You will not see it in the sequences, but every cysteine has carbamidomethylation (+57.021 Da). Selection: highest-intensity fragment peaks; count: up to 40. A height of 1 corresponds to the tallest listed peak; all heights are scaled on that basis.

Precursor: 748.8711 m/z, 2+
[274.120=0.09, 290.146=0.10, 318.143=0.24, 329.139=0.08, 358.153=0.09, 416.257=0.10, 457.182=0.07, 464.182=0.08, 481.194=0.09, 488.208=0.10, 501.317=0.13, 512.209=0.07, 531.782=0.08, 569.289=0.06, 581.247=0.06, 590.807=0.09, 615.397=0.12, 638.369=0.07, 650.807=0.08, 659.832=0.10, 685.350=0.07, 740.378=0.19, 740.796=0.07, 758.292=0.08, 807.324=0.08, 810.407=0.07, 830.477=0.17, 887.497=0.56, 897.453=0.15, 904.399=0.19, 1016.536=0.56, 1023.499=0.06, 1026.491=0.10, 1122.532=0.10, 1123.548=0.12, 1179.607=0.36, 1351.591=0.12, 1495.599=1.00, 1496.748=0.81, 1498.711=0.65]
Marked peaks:
- 318.143: b2
- 464.182: b3-17
- 501.317: y5
- 830.477: y8
- 887.497: y9
- 1016.536: y10
- 1179.607: y11
- 1496.748: precursor
Best hit: [Delta:H(2)C(2)]-QYYEGSEIVVAGR
Match probability: 0.30
Other candidates: -

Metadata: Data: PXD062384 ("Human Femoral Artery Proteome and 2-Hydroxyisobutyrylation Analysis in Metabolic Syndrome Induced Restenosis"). The material is from Homo sapiens. Proteolysis was carried out with trypsin. Tandem mass spectra were obtained on timsTOF Pro. These are deconvoluted peaks, so an ion of higher charge, the precursor included, can appear at its 1+ m/z.